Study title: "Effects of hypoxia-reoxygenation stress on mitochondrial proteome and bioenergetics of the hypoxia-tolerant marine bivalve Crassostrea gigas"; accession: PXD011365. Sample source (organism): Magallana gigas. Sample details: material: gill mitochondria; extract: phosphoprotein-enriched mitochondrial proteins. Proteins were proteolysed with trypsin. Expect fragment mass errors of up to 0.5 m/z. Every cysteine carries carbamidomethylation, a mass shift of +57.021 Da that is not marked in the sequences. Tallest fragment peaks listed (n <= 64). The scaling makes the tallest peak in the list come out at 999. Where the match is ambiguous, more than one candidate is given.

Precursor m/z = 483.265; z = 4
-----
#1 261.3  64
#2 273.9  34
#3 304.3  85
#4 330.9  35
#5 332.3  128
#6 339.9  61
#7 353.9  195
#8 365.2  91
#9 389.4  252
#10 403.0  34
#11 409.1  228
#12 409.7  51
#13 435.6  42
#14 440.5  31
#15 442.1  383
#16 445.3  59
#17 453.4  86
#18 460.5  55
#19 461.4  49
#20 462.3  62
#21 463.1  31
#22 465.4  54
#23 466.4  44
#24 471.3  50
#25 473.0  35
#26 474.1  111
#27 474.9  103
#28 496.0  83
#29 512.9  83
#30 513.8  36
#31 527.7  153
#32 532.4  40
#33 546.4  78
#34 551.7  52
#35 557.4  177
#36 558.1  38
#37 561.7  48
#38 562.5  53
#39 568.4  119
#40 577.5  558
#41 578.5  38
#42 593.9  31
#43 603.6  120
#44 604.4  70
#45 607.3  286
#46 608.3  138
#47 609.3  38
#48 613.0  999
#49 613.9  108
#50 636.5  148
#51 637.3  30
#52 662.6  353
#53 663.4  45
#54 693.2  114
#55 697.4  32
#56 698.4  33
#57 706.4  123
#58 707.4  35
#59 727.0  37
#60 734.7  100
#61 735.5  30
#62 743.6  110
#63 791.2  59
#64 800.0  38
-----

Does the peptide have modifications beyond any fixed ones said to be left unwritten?
No.

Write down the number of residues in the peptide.
A total of 18 residues.

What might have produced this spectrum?
NHIIEVAEDHLITIAGGK [high]

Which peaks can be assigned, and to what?
y3: 261.3
b5++ or y9+++: 304.3
y4: 332.3
b6++: 353.9
b3: 365.2
b7++: 389.4
y12+++: 409.1
y13+++: 442.1
y5: 445.3
y10++: 512.9
y6: 546.4
b15+++: 557.4
y11++: 577.5
b5: 607.3
b5 M+1: 608.3
y12++: 613.0
b11++: 636.5
y13++: 662.6
b12++: 693.2
b6: 706.4
b6 M+1: 707.4
y14++: 727.0
b13-H2O++: 734.7
b13++: 743.6

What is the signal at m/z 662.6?
The m/z 662.6 peak is y13++, meaning the last 13 residues (VAEDHLITIAGGK), charge 2+.

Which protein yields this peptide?
Glycerol-3-phosphate dehydrogenase (A0A8W8L148), residues 415 to 432.

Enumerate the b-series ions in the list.
b3, b5, b6, b7, b11, b12, b13 and b15.